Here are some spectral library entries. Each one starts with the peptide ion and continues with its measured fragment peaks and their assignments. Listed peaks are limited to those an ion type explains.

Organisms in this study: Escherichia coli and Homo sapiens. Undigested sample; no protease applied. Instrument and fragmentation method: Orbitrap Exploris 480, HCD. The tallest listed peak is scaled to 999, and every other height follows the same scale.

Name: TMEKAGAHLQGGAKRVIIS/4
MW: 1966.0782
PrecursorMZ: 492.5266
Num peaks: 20
110.071 461 Imm-H
201.123 119 y2-H2O
205.101 999 a2
219.134 124 y2
233.095 343 b2
413.697 130 b8²⁺
488.023 95 parent-H2O⁴⁺
506.306 117 y10-NH3²⁺
512.940 131 b15³⁺
535.988 124 y16³⁺
545.962 238 b16³⁺
571.357 100 y11²⁺
579.000 150 y17³⁺
583.657 709 b17³⁺
621.355 184 b18³⁺
703.921 144 y14²⁺
739.437 364 y15²⁺
818.432 176 b16²⁺
826.378 106 b8
900.567 151 y9
Confidence: 0.99

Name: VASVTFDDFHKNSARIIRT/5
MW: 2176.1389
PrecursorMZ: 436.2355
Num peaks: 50
110.071 133 Imm-H
120.081 999 Imm-F
131.082 46 int(AS-CO)
143.118 97 a2
159.077 59 int(AS)
159.113 246 int(SV-CO)
171.113 156 b2
173.129 65 int(VT-CO)
183.113 24 int(VT-H2O)
187.108 57 int(SV)
201.123 42 int(VT)
221.128 156 int(TF-CO)
231.062 24 int(DD)
235.108 60 int(FD-CO)
240.135 254 b3-H2O
249.125 30 int(TF)
258.145 137 b3
263.103 56 int(FD)
270.144 60 int(SVT-H2O)
285.135 31 int(FH)
288.155 37 int(SVT)
329.219 50 a4
339.203 140 b4-H2O
357.214 43 b4
378.131 53 int(FDD)
399.240 165 y10³⁺
408.756 30 y7²⁺
440.253 80 b5-H2O
448.262 188 y11³⁺
458.261 41 b5
465.777 149 y8²⁺
486.604 286 y12³⁺
521.317 24 y9-NH3²⁺
524.946 640 y13³⁺
529.825 294 y9²⁺
573.969 517 y14³⁺
589.841 28 y10-NH3²⁺
598.356 286 y10²⁺
607.651 244 y15³⁺
634.668 26 b17³⁺
663.375 19 y11-NH3²⁺
671.889 117 y11²⁺
720.400 23 y12-H2O²⁺
720.888 22 y12-NH3²⁺
729.409 114 y12²⁺
777.918 24 y13-H2O²⁺
778.409 46 y13-NH3²⁺
786.916 243 y13²⁺
860.452 58 y14²⁺
910.983 34 y15²⁺
Confidence: 0.99

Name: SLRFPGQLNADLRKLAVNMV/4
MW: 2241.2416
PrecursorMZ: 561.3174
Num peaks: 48
118.086 275 y1
120.081 381 Imm-F
143.118 78 int(AV-CO)
171.114 67 int(AV)
173.129 822 a2
183.113 56 b2-H2O
186.087 139 int(GQ)
201.123 207 b2
214.119 90 int(VN)
218.096 167 int(NM-CO)
228.134 145 int(LN)
246.091 147 int(NM)
249.128 252 y2
283.141 61 int(PGQ)
301.181 93 b5²⁺
320.684 66 b6-H2O²⁺
329.686 164 b6²⁺
357.225 321 b3
363.169 76 y3
385.204 105 b7-NH3²⁺
393.717 261 b7²⁺
450.261 123 b8²⁺
476.297 137 a4
504.294 644 b4
522.326 176 y9²⁺
542.800 67 b10²⁺
615.351 112 y11²⁺
640.365 66 b6-H2O
658.368 638 b6
663.862 73 y12-NH3²⁺
664.359 79 y12-NH3²⁺ 13C
665.380 92 b18³⁺
672.378 438 y12²⁺
720.398 68 y13-NH3²⁺
728.920 377 y13²⁺
758.433 172 a7
784.437 86 y14-NH3²⁺
786.426 999 b7
792.942 75 y14²⁺
812.948 66 y15-NH3²⁺
813.456 89 y15-NH3²⁺ 13C
821.466 66 y15²⁺
871.513 68 a8
882.504 117 b16-NH3²⁺
899.506 170 b8
940.533 64 b17²⁺
997.562 63 b18²⁺
1199.598 70 b11
Confidence: 0.99

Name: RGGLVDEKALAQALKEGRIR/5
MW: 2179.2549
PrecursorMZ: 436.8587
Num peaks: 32
175.119 104 y1
251.167 253 y4²⁺
271.151 161 b3
314.866 95 y8³⁺
356.239 241 a4
379.735 459 y6²⁺
381.233 97 y10³⁺
381.566 99 y10³⁺ 13C
384.235 939 b4
418.926 124 y11³⁺
428.247 97 int(LKEG)
433.453 96 parent-NH3⁵⁺
433.654 93 parent-NH3⁵⁺ 13C
442.607 217 y12³⁺
454.752 134 b9-H2O²⁺
455.311 88 a5
463.755 229 b9²⁺
471.796 947 y8²⁺
483.305 242 b5
484.295 115 y4-NH3
485.305 203 y13³⁺
520.301 177 b10²⁺
527.312 253 y9-NH3²⁺
535.827 412 y9²⁺
555.815 128 b11²⁺
566.659 230 y15³⁺
571.344 707 y10²⁺
598.331 999 b6
619.372 135 y11-NH3²⁺
627.884 247 y11²⁺
654.896 136 y12-NH3²⁺
663.403 496 y12²⁺
Confidence: 0.99